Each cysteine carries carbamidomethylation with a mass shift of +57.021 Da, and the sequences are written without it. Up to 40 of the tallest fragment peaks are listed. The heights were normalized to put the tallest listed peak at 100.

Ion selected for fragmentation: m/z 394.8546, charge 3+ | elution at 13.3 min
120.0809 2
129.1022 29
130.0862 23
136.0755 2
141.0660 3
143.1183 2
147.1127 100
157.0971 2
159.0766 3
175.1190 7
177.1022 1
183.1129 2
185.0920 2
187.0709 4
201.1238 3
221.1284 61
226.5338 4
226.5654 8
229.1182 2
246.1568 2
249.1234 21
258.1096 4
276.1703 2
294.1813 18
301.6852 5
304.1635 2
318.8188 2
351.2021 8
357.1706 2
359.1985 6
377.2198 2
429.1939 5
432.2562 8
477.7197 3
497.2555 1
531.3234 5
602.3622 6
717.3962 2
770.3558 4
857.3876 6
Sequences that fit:
- IDPSGSENHAR - 90%
Modifications: none; Elemental formula: C47H75N17O19; Calculated monoisotopic mass: 1181.5425 Da; Backbone bonds with an ion: 7 of 10; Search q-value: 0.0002; Protein match: Uncharacterized protein (Ferpe_0022, H9U9J2); Protein's organism: Fervidobacterium pennivorans
Assignments:
y1 175.1190
y2 246.1568
y4 497.2555
y6++ 357.1706
y7 770.3558
y8 857.3876
y8++ 429.1939
y9++ 477.7197
y9+++ 318.8188
b2 229.1182
a2 201.1238

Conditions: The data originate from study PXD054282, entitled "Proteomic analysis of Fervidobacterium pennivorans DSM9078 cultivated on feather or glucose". The specimen is from Fervidobacterium pennivorans DSM 9078. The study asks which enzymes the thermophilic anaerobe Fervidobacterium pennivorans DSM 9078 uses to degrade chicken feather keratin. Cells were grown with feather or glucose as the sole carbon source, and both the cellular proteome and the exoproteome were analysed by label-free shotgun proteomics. Sample conditions: strain: DSM 9078; genome: CP003260. The protease here was trypsin. Acquired on Orbitrap Exploris 480.